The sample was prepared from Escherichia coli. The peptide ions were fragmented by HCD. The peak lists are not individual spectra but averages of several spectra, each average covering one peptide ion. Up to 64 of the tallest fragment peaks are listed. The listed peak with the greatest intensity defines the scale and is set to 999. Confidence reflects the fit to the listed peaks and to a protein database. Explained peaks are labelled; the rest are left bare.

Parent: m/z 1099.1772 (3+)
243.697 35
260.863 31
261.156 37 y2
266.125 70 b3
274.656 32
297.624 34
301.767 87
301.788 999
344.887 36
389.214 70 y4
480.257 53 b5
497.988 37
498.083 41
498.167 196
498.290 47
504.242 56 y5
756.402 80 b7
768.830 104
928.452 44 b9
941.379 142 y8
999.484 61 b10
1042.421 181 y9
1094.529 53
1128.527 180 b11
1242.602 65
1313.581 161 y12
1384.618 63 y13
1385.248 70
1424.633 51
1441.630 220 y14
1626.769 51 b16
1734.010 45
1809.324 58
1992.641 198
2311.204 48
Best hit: AGHLTYLGDAEIGDNVN[Deamidated]IGAGTITC[Carbamidomethyl]NYDGANK
ID confidence: 0.70
Close rivals: AGHLTYLGDAEIGDN[Deamidated]VNIGAGTITC[Carbamidomethyl]NYDGANK 0.20
Localization is not certain.
From protein: Bifunctional protein GlmU (glmU, P0ACC7)